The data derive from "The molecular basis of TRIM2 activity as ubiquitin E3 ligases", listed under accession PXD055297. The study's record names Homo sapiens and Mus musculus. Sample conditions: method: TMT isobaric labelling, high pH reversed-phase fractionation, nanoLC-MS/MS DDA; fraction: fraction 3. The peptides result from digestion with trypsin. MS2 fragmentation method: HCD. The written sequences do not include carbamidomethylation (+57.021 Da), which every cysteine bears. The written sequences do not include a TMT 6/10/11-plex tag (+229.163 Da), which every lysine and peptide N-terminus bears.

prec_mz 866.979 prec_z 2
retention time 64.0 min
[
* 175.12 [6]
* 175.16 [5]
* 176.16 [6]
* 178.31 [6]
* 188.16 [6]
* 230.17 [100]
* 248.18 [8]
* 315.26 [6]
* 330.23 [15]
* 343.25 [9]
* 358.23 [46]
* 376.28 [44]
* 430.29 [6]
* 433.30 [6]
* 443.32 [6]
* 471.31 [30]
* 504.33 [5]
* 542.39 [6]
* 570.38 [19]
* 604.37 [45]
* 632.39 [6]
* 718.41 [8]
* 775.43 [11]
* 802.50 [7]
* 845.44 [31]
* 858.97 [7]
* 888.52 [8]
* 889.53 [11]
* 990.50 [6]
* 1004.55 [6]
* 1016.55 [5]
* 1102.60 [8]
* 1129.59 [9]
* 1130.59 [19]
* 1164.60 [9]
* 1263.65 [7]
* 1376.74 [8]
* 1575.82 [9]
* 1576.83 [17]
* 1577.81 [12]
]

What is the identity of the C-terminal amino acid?
That is lysine (K).

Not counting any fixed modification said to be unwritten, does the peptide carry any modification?
Nope.

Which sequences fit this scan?
QLVCDLGNPMK, probability 0.99

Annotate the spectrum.
230.17  intact tag
330.23  a1
358.23  b1
376.28  y1
443.32  a2
471.31  b2
542.39  a3
570.38  b3
604.37  y3
718.41  y4
775.43  y5
845.44  b5
888.52  y6
1129.59  b8

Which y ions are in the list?
y1, y3, y4, y5 and y6.

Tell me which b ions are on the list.
b1, b2, b3, b5 and b8.

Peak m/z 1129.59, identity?
At m/z 1129.59: b8, corresponding to the first 8 residues (QLVCDLGN), charge 1+.

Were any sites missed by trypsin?
Missed cleavages: none.